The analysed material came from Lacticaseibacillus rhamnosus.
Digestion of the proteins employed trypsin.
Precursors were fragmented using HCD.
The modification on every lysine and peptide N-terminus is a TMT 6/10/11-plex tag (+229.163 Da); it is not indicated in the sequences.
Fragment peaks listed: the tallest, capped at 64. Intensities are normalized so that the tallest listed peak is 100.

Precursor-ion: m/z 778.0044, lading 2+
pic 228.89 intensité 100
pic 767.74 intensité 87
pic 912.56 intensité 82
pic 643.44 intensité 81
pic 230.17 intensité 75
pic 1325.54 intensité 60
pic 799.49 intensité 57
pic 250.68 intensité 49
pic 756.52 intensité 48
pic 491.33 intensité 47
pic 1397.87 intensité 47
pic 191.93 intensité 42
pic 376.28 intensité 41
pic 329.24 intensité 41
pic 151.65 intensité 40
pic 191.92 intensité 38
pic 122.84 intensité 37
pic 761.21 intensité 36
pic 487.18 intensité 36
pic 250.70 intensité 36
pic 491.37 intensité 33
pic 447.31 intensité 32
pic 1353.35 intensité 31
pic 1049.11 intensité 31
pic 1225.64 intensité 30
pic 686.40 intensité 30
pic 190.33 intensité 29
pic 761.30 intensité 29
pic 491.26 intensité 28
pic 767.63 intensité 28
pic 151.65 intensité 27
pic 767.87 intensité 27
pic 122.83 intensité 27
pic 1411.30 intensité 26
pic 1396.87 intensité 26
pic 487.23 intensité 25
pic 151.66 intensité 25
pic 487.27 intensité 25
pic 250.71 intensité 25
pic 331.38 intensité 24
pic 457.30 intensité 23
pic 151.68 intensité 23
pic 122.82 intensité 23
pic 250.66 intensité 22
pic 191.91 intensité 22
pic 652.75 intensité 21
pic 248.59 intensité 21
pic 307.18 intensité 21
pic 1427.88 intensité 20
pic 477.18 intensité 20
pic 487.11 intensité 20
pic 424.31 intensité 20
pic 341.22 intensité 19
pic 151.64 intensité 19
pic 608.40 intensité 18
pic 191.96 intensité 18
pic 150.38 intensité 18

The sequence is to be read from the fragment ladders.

The uncharged mass of the precursor at m/z 778.0044 (2+) is 1553.994 Da.

Take water plus a proton (19.018) as the start and read the y series from the C-terminus:
y1 376.28: +357.26 = K(+229.16)
y2 447.31: +71.03 = A
y4 643.44: +196.13 = a gap that may be P + V (this step gives no order)
y5 756.52: +113.08 = L/I
From the last y ion to the whole peptide (MH+): 798.48 = an unresolved gap

b ladder as read from the N-terminus, with a proton (1.007) as the base:
b1 329.24: +328.23 = V with the terminal +229.16
b2 457.30: +128.06 = Q
b4 686.40: +229.10 = a gap that may be Q + T (this step gives no order)
b5 799.49: +113.09 = L/I
b6 912.56: +113.07 = L/I

Partial sequence: VQ[229.10]LL[196.13]AK. L is written for L/I.

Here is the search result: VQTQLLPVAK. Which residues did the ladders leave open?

229.10 Da is TQ, whose residues add up to 229.106.
196.13 Da is PV, whose residues add up to 196.121.
The peptide's calculated mass is 1553.991 Da.

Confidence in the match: near certain
Fragment annotation: whole tag 230.17 | b(1) 329.24 | y(1) 376.28 | y(2) 447.31 | b(2) 457.30 | y(4) 643.44 | b(4) 686.40 | y(5) 756.52 | b(5) 799.49 | b(6) 912.56